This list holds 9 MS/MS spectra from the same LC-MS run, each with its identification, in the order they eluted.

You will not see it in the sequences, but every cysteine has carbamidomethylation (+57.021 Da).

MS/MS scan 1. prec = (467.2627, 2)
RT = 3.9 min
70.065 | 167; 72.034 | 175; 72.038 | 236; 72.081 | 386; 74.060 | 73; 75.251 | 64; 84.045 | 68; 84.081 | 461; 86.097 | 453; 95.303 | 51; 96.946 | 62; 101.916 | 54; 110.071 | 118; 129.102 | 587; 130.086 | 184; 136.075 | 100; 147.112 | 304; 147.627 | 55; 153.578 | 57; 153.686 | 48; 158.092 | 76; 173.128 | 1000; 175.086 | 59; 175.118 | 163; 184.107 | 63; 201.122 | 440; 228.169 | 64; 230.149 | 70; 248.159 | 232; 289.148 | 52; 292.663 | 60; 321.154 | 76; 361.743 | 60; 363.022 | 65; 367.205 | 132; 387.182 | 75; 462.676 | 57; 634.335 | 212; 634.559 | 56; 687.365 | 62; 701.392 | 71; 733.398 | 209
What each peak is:
147.11  y1+
248.16  y2+
634.34  y5+
733.40  y6+
367.21  y6++
201.12  b2+
129.10  y1-H2O+
130.09  y1-NH3+
230.15  y2-H2O+
173.13  a2+
228.17  VK internal
387.18  KEE internal
72.08  V immonium
74.06  T immonium
84.05  E-H2O immonium
84.08  K-NH3 immonium
86.10  L/I immonium
What it could be:
#1 SLVKEETK | 0.95
Intensity explained: 70%
Source protein: Pyruvate, phosphate dikinase (ppdK, A0A0K2GF53)
Protein's organism: Nitrospira moscoviensis
Precursor neutral mass: 932.511 Da

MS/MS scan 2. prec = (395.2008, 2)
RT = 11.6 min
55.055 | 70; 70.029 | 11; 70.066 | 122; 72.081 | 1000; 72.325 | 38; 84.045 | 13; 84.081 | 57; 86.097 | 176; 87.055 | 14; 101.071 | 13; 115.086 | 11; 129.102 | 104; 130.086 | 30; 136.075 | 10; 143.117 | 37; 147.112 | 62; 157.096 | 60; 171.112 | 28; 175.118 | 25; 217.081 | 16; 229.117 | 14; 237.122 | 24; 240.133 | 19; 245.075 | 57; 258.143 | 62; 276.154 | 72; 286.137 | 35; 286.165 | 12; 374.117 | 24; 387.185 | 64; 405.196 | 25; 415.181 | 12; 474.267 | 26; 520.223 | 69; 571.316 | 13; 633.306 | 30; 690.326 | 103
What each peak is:
147.11  y1+
276.15  y2+
405.20  y3+
520.22  y4+
633.31  y5+
690.33  y6+
157.10  b2+
130.09  y1-NH3+
258.14  y2-H2O+
387.19  y3-H2O+
129.10  a2+
143.12  GI-CO internal
171.11  GI internal
217.08  DE-CO internal
229.12  ID internal
245.08  DE internal
286.14  GID internal
374.12  DEE internal
415.18  GIDE internal
72.08  V immonium
84.05  E-H2O immonium
84.08  K-NH3 immonium
86.10  L/I immonium
What it could be:
#1 VGIDEEK | 0.99
Intensity explained: 84%
Source protein: Transcription termination/antitermination protein NusA (nusA, A0A0K2GIS2)
Protein's organism: Nitrospira moscoviensis
Precursor neutral mass: 788.387 Da

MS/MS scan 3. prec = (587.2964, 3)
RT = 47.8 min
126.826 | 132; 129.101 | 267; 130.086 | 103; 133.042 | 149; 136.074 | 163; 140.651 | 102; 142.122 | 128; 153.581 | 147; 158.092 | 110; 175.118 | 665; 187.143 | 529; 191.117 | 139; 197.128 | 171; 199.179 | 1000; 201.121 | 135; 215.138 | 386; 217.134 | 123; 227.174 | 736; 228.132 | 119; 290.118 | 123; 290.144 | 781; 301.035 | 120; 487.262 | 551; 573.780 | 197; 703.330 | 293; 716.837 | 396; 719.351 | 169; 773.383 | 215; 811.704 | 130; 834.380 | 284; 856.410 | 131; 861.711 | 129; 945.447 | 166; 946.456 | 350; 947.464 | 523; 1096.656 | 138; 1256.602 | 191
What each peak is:
175.12  y1+
290.14  y2+
716.84  y13++
773.38  y14++
215.14  b2+
158.09  y1-NH3+
197.13  b2-H2O+
187.14  a2+
What it could be:
#1 LTITADASTDRLPDDR | 0.90
Intensity explained: 32%
Source protein: Putative Pytoene desaturase (NITMOv2_1425, A0A0K2GB88)
Protein's organism: Nitrospira moscoviensis
Precursor neutral mass: 1758.867 Da

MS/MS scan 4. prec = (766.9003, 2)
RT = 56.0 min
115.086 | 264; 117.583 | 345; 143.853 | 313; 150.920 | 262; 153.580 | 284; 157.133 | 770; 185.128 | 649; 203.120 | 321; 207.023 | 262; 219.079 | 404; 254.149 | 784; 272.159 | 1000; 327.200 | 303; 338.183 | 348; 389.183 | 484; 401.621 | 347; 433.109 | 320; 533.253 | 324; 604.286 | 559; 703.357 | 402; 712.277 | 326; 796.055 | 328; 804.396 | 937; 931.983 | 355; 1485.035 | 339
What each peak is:
533.25  y4+
604.29  y5+
703.36  y6+
804.40  y7+
185.13  b2+
272.16  b3+
254.15  b3-H2O+
157.13  a2+
219.08  SM internal
327.20  VNL internal
389.18  ASMV internal
What it could be:
#1 IASMVNLTVAEEQK | 0.90
Intensity explained: 60%
Source protein: Lon protease (lon, A0A0K2GCP9)
Protein's organism: Nitrospira moscoviensis
Precursor neutral mass: 1531.786 Da

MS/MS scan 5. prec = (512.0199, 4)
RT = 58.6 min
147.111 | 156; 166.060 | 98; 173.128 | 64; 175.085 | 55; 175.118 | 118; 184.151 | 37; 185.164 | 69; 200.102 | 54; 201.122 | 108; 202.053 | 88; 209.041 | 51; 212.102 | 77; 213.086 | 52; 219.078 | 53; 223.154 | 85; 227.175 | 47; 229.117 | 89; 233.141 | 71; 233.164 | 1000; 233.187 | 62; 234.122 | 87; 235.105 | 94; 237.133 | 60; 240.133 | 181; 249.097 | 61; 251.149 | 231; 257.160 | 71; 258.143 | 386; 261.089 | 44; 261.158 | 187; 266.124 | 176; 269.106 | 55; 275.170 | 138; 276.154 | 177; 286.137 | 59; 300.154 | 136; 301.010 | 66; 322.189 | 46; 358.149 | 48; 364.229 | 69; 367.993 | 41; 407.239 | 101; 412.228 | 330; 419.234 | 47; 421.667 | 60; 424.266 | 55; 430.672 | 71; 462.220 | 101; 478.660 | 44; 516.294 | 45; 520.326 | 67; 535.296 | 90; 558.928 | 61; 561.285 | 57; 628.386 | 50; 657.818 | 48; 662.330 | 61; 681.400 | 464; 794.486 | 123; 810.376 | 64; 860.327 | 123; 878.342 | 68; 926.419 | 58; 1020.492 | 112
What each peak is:
147.11  y1+
275.17  y2+
412.23  y3+
681.40  y6+
794.49  y7+
261.16  b2+
257.16  y2-H2O+
258.14  y2-NH3+
233.16  a2+
358.15  YGH internal
407.24  GLVH internal
What it could be:
#1 FIAM[+15.9949]YGHNTSLLGLVHQK | 0.90
Intensity explained: 42%
Source protein: Uncharacterized protein (NITMOv2_3779, A0A0K2GGT6)
Protein's organism: Nitrospira moscoviensis
Precursor neutral mass: 2044.050 Da
Looks chimeric with: FILHMEEKPNFTVADEK (4+), giving y2+ 276.15, y4+ 462.22, y5+ 561.29, y6+ 662.33, y9+ 1020.49

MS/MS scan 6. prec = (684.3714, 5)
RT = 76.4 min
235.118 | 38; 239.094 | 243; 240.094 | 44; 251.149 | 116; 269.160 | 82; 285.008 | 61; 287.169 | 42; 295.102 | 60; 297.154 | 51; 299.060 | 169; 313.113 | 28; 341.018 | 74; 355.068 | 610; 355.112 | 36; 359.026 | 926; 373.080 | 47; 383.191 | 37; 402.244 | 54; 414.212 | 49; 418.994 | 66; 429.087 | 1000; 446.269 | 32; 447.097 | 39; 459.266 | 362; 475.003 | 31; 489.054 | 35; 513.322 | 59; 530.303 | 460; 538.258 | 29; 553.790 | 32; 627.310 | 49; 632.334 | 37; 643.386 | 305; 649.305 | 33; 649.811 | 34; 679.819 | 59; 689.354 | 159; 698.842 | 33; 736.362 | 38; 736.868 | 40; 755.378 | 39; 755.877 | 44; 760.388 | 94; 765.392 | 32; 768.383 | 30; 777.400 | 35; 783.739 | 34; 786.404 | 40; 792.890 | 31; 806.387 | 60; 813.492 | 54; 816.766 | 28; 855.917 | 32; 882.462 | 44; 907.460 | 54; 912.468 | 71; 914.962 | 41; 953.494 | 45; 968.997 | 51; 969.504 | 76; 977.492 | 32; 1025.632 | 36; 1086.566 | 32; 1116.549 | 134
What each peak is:
402.24  y4+
459.27  y5+
530.30  y6+
643.39  y7+
813.49  y9+
806.39  b16++
855.92  b17++
912.47  b18++
969.00  b19++
297.15  b4-H2O+
383.19  PAVD internal
969.50  b19++ isotope
What it could be:
#1 GGSIPHEVHGLFGGEHVLLKPAVDGTGIIAGGAVR | 0.90
Intensity explained: 23%
Source protein: Small ribosomal subunit protein uS5 (rpsE, A0A0K2G9K2)
Protein's organism: Nitrospira moscoviensis
Precursor neutral mass: 3416.821 Da

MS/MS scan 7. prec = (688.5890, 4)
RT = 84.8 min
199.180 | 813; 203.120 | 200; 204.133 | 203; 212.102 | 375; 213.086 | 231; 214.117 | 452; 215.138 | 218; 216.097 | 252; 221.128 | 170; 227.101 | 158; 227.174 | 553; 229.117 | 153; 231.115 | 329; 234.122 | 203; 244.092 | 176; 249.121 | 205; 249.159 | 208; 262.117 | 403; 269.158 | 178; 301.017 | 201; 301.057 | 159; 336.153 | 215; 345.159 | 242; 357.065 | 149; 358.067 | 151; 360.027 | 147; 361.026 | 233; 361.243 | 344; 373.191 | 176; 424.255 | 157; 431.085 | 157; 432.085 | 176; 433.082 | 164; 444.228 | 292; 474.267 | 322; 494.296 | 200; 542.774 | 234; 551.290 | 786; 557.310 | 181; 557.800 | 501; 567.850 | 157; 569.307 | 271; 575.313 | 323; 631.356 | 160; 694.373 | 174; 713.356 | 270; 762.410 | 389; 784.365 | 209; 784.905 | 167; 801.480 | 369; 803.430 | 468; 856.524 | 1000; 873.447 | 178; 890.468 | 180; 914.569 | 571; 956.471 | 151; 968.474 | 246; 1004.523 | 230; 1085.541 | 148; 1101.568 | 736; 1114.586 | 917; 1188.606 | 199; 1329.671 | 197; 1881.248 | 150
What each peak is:
494.30  y4+
631.36  y5+
803.43  y7+
1114.59  y10+
557.80  y10++
1329.67  y12+
227.17  b2+
199.18  a2+
336.15  TFS internal
What it could be:
#1 IITFSMANADQMVSQPDVTAHYIAK | 0.90
Intensity explained: 22%
Source protein: 3-oxoacyl-(Acyl-carrier-protein) reductase (fabG, A0A0K2GHN6)
Protein's organism: Nitrospira moscoviensis
Precursor neutral mass: 2750.327 Da

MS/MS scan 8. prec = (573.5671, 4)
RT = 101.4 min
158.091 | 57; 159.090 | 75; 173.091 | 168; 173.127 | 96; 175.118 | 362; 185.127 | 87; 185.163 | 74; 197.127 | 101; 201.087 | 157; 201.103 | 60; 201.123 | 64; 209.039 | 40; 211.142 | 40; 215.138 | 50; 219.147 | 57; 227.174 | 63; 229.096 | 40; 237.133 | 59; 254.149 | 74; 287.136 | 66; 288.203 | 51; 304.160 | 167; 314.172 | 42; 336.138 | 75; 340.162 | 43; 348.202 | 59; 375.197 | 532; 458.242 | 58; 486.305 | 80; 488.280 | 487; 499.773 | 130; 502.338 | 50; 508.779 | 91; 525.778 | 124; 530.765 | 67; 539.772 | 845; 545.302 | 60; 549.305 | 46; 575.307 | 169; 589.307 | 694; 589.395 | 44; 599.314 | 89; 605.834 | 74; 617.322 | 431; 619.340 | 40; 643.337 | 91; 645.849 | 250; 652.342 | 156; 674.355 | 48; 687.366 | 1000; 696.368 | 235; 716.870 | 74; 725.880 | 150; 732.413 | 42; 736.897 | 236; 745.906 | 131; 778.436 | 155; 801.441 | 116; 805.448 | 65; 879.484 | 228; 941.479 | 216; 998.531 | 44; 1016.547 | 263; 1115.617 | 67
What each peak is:
175.12  y1+
304.16  y2+
375.20  y3+
488.28  y4+
617.32  y5+
801.44  y7+
941.48  b9+
539.77  b10++
589.31  b11++
645.85  b12++
696.37  b13++
745.91  b14++
158.09  y1-NH3+
287.14  y2-NH3+
599.31  y5-H2O+
530.77  b10-H2O++
687.37  b13-H2O++
736.90  b14-H2O++
173.09  AE-CO internal
173.13  TV-CO internal
185.13  LA internal
197.13  IT-H2O internal
201.09  AE internal
201.12  TV internal
215.14  IT internal
237.13  HV internal
314.17  LAE internal
What it could be:
#1 YPRPAGGLEHVITVLAELAER | 0.99
Intensity explained: 69%
Source protein: Uncharacterized protein (NITMOv2_3123, A0A0K2GFZ0)
Protein's organism: Nitrospira moscoviensis
Precursor neutral mass: 2290.239 Da

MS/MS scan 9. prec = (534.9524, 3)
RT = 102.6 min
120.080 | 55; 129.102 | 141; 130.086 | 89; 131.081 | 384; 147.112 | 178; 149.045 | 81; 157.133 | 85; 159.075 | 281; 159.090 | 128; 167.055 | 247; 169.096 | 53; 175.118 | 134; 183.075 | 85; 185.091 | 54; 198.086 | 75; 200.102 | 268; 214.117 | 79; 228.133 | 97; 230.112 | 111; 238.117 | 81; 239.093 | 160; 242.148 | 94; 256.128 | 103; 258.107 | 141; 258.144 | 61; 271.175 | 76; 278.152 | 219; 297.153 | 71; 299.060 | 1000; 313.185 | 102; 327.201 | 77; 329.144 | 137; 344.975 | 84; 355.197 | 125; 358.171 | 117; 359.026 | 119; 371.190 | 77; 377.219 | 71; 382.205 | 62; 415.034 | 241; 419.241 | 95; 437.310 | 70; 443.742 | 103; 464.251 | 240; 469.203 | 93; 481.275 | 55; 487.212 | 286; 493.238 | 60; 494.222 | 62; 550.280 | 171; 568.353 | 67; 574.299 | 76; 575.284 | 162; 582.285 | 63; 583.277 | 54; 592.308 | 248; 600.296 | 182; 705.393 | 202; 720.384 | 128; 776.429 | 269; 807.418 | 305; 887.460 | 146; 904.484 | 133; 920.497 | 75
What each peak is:
147.11  y1+
278.15  y2+
377.22  y3+
464.25  y4+
592.31  y5+
705.39  y6+
776.43  y7+
904.48  y8+
159.08  b2+
230.11  b3+
358.17  b4+
487.21  b5+
600.30  b6+
129.10  y1-H2O+
130.09  y1-NH3+
574.30  y5-H2O+
575.28  y5-NH3+
887.46  y8-NH3+
443.74  y8-H2O++
469.20  b5-H2O+
582.29  b6-H2O+
131.08  a2+
200.10  AQ internal
228.13  VQ internal
242.15  IQ internal
258.11  QE internal
313.19  QAI internal
329.14  AQE internal
371.19  QEL internal
What it could be:
#1 SAAQELVQAIQSVMK | 0.99
Intensity explained: 51%
Source protein: Response regulator, LuxR family (NITMOv2_4038, A0A0K2GIJ7)
Protein's organism: Nitrospira moscoviensis
Precursor neutral mass: 1601.835 Da

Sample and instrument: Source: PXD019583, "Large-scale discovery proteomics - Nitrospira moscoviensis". The material is from Nitrospira moscoviensis. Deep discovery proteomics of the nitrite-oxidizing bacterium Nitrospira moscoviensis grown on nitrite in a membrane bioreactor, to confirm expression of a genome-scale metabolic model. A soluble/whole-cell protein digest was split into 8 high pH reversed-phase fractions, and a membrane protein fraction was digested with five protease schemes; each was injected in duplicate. Conditions of this sample: run type: fraction series; strain: M-1; genome: NZ_CP011801.1; material: cells; medium: NOB mineral salts medium with nitrite; setting: membrane bioreactor, steady state; extract: soluble protein fraction, high pH reversed-phase fractionated; fraction: high pH fraction 8. Protease used: trypsin. Spectra from Q Exactive.